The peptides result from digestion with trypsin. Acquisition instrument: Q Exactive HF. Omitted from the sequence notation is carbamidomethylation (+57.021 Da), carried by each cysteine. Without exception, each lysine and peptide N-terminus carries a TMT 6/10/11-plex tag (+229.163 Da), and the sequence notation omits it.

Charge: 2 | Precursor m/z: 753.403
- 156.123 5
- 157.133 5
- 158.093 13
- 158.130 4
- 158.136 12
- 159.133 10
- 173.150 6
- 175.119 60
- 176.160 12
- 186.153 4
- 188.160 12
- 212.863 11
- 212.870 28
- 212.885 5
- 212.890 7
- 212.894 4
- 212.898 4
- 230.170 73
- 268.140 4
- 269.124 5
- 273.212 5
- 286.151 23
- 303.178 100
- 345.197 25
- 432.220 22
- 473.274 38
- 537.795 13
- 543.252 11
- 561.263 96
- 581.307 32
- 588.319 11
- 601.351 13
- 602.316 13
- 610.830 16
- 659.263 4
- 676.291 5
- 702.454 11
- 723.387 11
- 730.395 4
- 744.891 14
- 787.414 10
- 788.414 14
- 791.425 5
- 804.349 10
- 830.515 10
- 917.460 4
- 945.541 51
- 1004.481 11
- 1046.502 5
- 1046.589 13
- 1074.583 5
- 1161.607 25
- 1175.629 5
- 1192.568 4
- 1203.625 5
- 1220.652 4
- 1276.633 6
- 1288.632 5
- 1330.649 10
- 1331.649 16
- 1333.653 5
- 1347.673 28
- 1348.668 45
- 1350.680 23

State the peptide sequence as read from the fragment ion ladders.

Converting the precursor at m/z 753.403 (2+) to neutral mass gives 1504.791 Da.

Beginning at water plus a proton (19.018), read the y ions from the C-terminus:
y1 175.119: +156.101 = R
y2 303.178: +128.059 = Q
y3 432.220: +129.042 = E
y4 561.263: +129.043 = E
y5 676.291: +115.028 = D
y6 804.349: +128.058 = Q
y7 1161.607: +357.258 = K(+229.16)
From the final y ion to the full peptide (MH+): 344.19 = D with the terminal +229.16

b series, read from the N-terminus, starting from a proton (1.007):
b1 345.197: +344.190 = D with the terminal +229.16
b2 702.454: +357.257 = K(+229.16)
b3 830.515: +128.061 = Q
b4 945.541: +115.026 = D
b5 1074.583: +129.042 = E
b6 1203.625: +129.042 = E
How far from the last b ion to MH+ minus water? 284.16 = a gap that could be Q + R

The matching sequence is DKQDEEQR, which has a calculated mass of 1504.789 Da.

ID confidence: 0.99
Explained peaks: y1-17 158.093, y1 175.119, whole tag 230.170, y2-17 286.151, y2 303.178, b1 345.197, y3 432.220, b4^2+ 473.274, b5^2+ 537.795, y4-18 543.252, y4 561.263, y7^2+ 581.307, internal KQD 601.351, b6^2+ 602.316, y5-17 659.263, y5 676.291, b2 702.454, internal KQDE 730.395, prec-17^2+ 744.891, y6 804.349, b3 830.515, b4 945.541, a5 1046.589, b5 1074.583, y7 1161.607, a6 1175.629, b6 1203.625